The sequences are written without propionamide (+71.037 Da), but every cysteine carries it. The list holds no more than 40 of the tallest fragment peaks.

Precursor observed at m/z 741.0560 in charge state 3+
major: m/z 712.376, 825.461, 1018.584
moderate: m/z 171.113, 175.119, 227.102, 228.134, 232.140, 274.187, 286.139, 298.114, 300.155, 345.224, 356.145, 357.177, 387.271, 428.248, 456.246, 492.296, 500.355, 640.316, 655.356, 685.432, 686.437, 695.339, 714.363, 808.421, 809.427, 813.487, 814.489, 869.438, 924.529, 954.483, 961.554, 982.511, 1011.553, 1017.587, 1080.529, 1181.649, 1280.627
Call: LGDAVEQGVINNSVLGYFIGR, probability 0.99
Modified residues: none
Chemical formula: C99H157N27O31
Calculated mass: 2220.1539 Da
Backbone bonds with an ion: 15 of 20
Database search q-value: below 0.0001
From protein: Glycine--tRNA ligase (GARS1, A5D7A2)
Taxon: Bos taurus
Residues the ladder does not order: L1-G2, E6-V9
Matched peaks: 175.119 is y(1) | 232.140 is y(2) | 345.224 is y(3) | 492.296 is y(4) | 655.356 is y(5) | 712.376 is y(6) | 825.461 is y(7) | 924.529 is y(8) | 1011.553 is y(9) | 171.113 is b(2) | 286.139 is b(3) | 357.177 is b(4) | 456.246 is b(5) | 869.438 is b(9) | 982.511 is b(10) | 695.339 is b(7)-H2O | 428.248 is a(5) | 228.134 is int IN
Likely co-fragmented peptide: LGEYGFQNALIVR [z=2] - 274.187 is y(2) | 300.155 is b(3) | 387.271 is y(3) | 500.355 is y(4) | 685.432 is y(6) | 1017.587 is y(9)

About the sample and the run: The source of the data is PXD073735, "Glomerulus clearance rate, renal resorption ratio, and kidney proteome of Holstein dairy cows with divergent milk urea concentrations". Species sampled: Bos taurus. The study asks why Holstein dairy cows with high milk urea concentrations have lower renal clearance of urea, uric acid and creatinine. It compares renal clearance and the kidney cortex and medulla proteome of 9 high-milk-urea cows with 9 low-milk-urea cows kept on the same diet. Recorded for this sample: strain: German Holstein; material: kidney cortex and medulla; medium: total mixed ration, 15% crude protein. The protease used was trypsin. Acquisition instrument: Q Exactive HF.